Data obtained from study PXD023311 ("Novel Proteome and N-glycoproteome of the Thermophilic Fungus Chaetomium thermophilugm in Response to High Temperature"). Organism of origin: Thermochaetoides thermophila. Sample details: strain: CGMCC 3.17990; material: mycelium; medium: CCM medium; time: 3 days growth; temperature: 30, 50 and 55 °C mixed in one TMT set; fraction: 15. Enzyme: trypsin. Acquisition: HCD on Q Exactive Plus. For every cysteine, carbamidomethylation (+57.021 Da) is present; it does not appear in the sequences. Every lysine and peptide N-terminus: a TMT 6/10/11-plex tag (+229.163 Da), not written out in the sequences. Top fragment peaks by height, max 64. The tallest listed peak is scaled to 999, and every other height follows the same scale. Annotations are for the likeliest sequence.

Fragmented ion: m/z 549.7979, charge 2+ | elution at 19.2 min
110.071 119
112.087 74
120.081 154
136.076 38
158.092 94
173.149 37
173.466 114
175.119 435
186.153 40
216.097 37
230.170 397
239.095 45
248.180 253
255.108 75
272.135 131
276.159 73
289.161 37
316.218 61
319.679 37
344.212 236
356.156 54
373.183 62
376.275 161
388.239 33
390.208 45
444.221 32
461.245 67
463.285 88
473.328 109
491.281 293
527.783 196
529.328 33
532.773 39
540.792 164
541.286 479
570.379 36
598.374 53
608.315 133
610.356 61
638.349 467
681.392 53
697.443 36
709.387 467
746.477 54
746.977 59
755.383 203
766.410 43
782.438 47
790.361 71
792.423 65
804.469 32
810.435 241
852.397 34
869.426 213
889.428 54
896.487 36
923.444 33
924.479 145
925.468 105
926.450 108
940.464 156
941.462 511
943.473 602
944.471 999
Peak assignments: 541.286 = precursor-17(2+), 638.349 = b3, 709.387 = b4, 175.119 = y1, 230.170 = whole tag, 491.281 = b2, 810.435 = b5, 344.212 = b1, 755.383 = y6, 540.792 = precursor-18(2+), 120.081 = immonium F, 924.479 = b6, 608.315 = y5, 272.135 = y2-17, 158.092 = y1-17, 463.285 = a2, 112.087 = immonium R-17, 461.245 = y4, 792.423 = b5-18, 373.183 = y3-17, 316.218 = a1, 610.356 = a3, 681.392 = a4, 782.438 = a5, 390.208 = y3, 289.161 = y2, 216.097 = int TN, 896.487 = a6, 444.221 = y4-17
Candidate sequences: {"NFFATNR": "99%"}
Elemental formula: C47[13C]4H76N13[15N]O13; Error: -0.8 ppm; Bonds covered: 6 of 6; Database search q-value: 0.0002; Source protein: Putative aminotransferase class I and II family protein (CTHT_0036500, G0S7D8); Observed mass: 1097.581 Da; Order not shown by the fragments: none